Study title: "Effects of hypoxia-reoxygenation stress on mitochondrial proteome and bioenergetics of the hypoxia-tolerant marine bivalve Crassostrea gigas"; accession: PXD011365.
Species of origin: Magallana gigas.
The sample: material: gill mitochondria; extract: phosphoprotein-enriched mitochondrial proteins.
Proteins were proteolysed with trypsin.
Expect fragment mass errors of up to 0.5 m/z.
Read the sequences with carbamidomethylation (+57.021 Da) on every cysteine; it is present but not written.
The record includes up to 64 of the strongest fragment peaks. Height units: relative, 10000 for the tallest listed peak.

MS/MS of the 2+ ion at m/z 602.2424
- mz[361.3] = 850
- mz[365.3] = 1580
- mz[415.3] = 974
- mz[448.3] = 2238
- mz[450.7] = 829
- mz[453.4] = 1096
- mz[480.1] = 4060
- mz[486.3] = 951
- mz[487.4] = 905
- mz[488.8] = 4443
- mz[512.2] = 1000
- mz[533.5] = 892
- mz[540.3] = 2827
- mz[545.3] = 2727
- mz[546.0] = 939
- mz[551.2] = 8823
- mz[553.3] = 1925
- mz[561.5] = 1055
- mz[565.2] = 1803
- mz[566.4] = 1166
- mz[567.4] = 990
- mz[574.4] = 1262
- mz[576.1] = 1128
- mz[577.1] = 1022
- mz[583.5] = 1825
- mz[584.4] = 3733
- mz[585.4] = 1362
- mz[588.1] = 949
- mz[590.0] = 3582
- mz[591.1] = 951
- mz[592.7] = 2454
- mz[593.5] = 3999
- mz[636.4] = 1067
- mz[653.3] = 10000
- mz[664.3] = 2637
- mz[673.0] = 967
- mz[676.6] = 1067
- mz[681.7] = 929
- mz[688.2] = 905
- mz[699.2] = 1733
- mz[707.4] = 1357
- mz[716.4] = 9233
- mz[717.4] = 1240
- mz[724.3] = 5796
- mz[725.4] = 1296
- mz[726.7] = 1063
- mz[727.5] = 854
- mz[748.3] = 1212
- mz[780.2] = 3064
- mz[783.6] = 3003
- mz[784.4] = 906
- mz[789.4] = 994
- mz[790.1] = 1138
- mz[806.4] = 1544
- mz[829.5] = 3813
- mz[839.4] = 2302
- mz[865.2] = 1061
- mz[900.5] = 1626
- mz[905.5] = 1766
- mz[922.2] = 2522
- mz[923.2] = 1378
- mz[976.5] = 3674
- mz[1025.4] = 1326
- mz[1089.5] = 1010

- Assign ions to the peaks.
  y(2)+ +WC: 365.3
y(3)+ +D: 480.1
y(4)+ +A: 551.2
y(5)+ +I: 664.3
b(4)+: 540.3
b(5)+ +I: 653.3
b(6)+ +A: 724.3
b(7)+ +D: 839.4
b(8)+ +W: 1025.4
b(6)-NH3+: 707.4
parent-H2O++: 593.5
b(6)+ 13C: 725.4

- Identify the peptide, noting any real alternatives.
  DFNYIADWC
Chance of being right: 0.99